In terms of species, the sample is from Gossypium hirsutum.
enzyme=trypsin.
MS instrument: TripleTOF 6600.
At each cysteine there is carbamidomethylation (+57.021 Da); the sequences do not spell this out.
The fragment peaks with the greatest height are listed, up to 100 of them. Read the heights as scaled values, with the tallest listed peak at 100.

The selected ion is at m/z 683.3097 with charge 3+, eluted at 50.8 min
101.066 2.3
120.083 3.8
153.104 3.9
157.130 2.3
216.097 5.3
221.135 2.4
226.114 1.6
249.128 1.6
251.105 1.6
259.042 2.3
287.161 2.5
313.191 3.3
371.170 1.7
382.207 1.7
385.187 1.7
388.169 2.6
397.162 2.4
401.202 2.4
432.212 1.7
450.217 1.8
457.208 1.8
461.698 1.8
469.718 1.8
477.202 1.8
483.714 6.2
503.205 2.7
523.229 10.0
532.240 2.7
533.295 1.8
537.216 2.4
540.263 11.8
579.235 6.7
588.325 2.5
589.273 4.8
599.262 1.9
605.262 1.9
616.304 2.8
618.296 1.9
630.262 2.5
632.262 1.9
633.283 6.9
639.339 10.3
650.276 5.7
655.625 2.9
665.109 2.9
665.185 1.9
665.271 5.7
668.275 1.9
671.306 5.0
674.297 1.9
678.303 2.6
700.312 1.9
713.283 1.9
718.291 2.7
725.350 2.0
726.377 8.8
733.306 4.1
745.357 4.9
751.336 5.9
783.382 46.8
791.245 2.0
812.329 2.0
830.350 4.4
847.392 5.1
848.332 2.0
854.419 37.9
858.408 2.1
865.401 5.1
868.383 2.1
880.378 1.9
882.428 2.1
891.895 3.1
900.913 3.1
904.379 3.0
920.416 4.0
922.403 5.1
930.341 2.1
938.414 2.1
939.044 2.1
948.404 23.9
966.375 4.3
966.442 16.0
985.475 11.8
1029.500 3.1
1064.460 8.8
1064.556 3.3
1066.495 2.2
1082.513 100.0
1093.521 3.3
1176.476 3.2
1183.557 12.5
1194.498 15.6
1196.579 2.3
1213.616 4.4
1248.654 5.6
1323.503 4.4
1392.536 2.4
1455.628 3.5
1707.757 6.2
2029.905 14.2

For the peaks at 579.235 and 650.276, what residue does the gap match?
gap=71.041; residue=alanine (A); residue mass=71.037

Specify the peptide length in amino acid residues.
The peptide has 19 residues.

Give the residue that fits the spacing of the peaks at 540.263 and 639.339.
The step is 99.076; valine (V) has residue mass 99.068 and matches it.

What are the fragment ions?
y4	540.263
y5	639.339
y7	783.382
y8	854.419
y9	985.475
y10	1082.513
y11	1183.557
b2	249.128
b5	579.235
b6	650.276
b7	751.336
b11	1194.498
y4-17	523.229
y17-17^2	891.895
b6-18	632.262
b7-18	733.306
b8-17	848.332
b9-18	948.404
b11-18	1176.476
int(TN)	216.097
imm(F)	120.083

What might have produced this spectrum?
FTNSEATNTPMAGSVSFMR
Conf.: 99%
Could also be: none

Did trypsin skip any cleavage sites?
There are none.

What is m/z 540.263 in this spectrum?
The m/z 540.263 peak is y4, meaning the last 4 residues (SFMR), charge 1+.

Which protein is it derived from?
Legumin A (LEGA, P09802), residues 449 to 467; number of other genes with the same peptide: 1.

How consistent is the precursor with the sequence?
The calculated m/z comes out at 683.3119, for an error of -3.2 ppm.